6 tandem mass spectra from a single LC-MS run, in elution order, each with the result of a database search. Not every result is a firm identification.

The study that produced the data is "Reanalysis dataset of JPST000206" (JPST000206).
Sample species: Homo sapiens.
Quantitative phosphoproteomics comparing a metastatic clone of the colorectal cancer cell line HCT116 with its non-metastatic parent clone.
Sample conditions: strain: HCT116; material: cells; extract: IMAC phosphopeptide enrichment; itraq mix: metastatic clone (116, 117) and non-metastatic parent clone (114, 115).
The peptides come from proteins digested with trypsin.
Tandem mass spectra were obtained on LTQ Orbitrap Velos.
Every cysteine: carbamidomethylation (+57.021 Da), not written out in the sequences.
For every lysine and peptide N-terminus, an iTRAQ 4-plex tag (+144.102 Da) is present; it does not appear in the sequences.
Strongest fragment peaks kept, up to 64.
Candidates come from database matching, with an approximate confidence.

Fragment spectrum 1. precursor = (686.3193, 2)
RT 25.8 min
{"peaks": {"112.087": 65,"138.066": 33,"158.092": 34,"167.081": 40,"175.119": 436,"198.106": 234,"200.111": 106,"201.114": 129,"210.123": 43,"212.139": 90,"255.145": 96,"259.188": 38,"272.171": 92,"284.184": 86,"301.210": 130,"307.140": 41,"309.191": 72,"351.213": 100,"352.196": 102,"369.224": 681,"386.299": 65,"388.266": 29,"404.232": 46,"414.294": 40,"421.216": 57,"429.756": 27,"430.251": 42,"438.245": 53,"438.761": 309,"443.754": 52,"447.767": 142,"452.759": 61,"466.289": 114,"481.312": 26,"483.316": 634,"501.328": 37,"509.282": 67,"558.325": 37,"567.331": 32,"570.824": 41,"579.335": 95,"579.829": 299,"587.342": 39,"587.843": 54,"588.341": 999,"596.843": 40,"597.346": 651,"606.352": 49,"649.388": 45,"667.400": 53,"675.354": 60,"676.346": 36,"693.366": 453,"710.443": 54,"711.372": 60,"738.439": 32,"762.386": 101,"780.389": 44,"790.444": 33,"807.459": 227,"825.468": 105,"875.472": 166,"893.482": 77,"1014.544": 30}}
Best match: RLS[+79.9663]PSAS[+79.9663]PPR (0.95)
Peak labels:
112.087: imm R-17
158.092: y1-17
175.119: y1
255.145: y2-17
272.171: y2
301.210: b1
351.213: y3-18
352.196: y3-17
369.224: y3
386.299: a2
414.294: b2
438.245: y4-98
483.316: b3-98
509.282: y5-98
667.400: b5-98
693.366: y7-98
738.439: b6-98

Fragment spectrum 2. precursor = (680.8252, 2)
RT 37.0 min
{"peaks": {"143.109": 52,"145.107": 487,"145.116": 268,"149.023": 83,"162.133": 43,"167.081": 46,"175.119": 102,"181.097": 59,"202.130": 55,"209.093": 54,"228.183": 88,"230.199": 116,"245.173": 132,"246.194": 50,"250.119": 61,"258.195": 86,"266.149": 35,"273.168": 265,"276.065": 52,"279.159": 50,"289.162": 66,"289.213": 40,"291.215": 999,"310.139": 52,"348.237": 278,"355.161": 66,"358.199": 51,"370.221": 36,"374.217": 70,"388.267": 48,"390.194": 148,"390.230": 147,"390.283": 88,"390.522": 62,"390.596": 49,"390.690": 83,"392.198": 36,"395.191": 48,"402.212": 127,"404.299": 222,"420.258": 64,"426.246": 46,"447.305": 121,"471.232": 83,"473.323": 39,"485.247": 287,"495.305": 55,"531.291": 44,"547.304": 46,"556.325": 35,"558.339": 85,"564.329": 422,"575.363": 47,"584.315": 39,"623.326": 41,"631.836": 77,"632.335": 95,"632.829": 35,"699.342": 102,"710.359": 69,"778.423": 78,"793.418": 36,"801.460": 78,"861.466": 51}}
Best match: QET[+79.9663]VDCLK (0.99)
Peak labels:
245.173: a1
273.168: b1
276.065: int DC
291.215: y1
374.217: a2
402.212: b2
404.299: y2
485.247: b3-98
547.304: y3-17
564.329: y3
584.315: b4-98
631.836: prec-98(2+)
632.335: prec-98(2+)+i
699.342: b5-98
778.423: y5
861.466: y6-98

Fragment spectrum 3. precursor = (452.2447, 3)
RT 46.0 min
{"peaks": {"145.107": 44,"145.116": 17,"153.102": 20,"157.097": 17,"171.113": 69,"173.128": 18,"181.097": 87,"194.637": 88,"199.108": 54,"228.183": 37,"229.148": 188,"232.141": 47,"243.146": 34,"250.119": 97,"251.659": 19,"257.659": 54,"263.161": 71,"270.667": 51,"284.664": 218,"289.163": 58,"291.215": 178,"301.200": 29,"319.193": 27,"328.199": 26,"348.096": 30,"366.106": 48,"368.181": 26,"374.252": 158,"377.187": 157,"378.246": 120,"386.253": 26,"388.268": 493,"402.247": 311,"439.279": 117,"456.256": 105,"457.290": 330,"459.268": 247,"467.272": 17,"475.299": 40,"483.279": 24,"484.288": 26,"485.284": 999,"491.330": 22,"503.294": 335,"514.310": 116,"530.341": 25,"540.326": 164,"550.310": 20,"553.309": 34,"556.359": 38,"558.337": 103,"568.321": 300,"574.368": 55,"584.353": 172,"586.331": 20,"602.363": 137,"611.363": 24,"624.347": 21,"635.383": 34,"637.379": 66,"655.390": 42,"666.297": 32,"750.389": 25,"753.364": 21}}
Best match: SGLTVPTS[+79.9663]PK (0.70); alternatively SGLTVPT[+79.9663]SPK (0.25)
Positional isomers that this scan does not fully resolve.
Peak labels for the leading candidate:
171.113: int GL
181.097: int PT-18
194.637: y2(2+)
199.108: int PT
229.148: y3-98(2+)
232.141: b1
289.163: b2
291.215: y1
328.199: y5-98(2+)
348.096: int PTS[+79.9663]-18
366.106: int PTS[+79.9663]
368.181: y5-18(2+)
374.252: a3
377.187: y5(2+)
388.268: y2
402.247: b3
457.290: y3-98
475.299: a4
485.284: b4-18
503.294: b4
558.337: y4-98
574.368: a5
584.353: b5-18
602.363: b5
655.390: y5-98
753.364: y5

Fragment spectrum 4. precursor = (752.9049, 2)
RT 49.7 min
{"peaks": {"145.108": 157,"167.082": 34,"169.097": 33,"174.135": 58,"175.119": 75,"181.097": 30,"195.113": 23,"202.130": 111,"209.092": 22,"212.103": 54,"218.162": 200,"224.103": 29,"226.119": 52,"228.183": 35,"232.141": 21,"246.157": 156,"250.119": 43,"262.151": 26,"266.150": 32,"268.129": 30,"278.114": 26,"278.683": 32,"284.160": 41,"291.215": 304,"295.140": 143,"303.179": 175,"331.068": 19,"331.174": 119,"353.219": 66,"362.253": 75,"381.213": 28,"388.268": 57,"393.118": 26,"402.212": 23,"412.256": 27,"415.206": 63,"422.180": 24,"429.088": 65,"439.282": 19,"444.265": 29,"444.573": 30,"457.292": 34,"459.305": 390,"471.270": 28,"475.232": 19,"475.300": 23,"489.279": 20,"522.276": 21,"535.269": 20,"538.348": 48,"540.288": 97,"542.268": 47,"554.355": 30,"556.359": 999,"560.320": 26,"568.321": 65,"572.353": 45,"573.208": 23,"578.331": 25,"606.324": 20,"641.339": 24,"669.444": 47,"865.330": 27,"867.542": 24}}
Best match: TPQS[+79.9663]PTLPPAK (0.98)
Peak labels:
169.097: int PA
195.113: int PP
218.162: a1
226.119: int PQ
246.157: b1
266.150: int PPA
291.215: y1
362.253: y2
393.118: int PQS[+79.9663]
459.305: y3
471.270: b3
538.348: y4-18
540.288: b4-98
556.359: y4
669.444: y5
867.542: y7

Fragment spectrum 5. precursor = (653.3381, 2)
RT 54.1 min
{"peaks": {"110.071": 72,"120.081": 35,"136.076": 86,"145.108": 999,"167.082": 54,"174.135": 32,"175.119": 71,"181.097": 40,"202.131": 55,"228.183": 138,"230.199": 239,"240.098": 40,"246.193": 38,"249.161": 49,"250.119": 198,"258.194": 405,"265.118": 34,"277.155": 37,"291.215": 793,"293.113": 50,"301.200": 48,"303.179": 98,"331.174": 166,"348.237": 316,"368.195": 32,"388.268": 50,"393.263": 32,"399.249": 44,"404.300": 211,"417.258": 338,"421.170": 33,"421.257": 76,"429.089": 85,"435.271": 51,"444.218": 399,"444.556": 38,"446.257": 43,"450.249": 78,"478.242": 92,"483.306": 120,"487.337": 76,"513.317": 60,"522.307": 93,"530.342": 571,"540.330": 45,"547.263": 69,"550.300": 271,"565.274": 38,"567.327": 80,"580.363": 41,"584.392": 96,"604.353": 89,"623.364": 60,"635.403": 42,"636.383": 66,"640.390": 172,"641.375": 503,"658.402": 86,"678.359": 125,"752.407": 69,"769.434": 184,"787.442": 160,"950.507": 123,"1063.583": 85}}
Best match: LYEQLS[+79.9663]GK (0.99)
Peak labels:
136.076: imm Y
145.108: cleaved tag
230.199: a1
258.194: b1
265.118: int YE-28
291.215: y1
293.113: int YE
348.237: y2
393.263: a2
417.258: y3-98
421.170: int YEQ
421.257: b2
522.307: a3
530.342: y4-98
550.300: b3
604.353: prec-98(2+)
658.402: y5-98
678.359: b4
787.442: y6-98
950.507: y7-98

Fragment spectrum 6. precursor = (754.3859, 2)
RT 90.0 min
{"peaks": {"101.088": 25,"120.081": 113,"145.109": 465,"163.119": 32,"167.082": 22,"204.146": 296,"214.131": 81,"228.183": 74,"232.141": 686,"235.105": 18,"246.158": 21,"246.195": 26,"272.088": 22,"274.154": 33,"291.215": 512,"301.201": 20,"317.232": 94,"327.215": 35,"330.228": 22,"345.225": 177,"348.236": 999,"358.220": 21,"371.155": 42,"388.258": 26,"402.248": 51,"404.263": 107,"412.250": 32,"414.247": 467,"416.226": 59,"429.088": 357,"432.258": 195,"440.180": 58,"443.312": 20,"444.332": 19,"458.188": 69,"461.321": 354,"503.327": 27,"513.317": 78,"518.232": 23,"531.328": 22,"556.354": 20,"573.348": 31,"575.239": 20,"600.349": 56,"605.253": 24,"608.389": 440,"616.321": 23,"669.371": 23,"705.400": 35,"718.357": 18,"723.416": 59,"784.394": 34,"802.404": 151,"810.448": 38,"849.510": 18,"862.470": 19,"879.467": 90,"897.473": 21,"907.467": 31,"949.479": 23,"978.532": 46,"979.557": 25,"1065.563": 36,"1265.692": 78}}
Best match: SLSVS[+79.9663]SDFLGK (0.98)
Peak labels:
120.081: imm F
145.109: cleaved tag
204.146: a1
232.141: b1
291.215: y1
317.232: a2
327.215: b2-18
330.228: y2-18
345.225: b2
348.236: y2
404.263: a3
414.247: b3-18
432.258: b3
443.312: y3-18
461.321: y3
513.317: b4-18
531.328: b4
600.349: b5-98
608.389: y4
705.400: prec-98(2+)
723.416: y5
802.404: b7-98
810.448: y6
879.467: y7-98
949.479: b8-98
978.532: y8-98
1065.563: y9-98